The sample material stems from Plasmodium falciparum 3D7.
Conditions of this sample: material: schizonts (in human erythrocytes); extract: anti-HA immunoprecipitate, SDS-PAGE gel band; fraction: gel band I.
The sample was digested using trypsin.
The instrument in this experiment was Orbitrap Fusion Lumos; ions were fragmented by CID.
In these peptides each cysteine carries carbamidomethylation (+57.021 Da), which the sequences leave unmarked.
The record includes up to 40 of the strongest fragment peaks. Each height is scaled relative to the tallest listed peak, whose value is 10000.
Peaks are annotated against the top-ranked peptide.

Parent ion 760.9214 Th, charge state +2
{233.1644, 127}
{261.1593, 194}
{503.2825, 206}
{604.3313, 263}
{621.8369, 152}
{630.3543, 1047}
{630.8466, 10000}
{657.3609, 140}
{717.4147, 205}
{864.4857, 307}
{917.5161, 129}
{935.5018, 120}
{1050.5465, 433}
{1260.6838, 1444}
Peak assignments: y4 503.2825; y5 604.3313; y6 717.4147; y7 864.4857; y9 1050.5465; y11 2+ 630.8466; b2 261.1593; b6 657.3609; b8 917.5161; b11 1260.6838; y11-H2O 2+ 621.8369; a2 233.1644
Peptide: FIPIN[+0.9840]AFITLENK
Assignment confidence: 95%
Mods: deamidation on N5
Elemental formula: C73H113N15O20
Theoretical neutral mass: 1519.8286 Da
Intensity explained: 92%
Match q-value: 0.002
From protein: Merozoite surface protein MSA180 (PF3D7_1014100, Q8IJQ4)
Taxon: Plasmodium falciparum
Precursor neutral mass: 1519.828 Da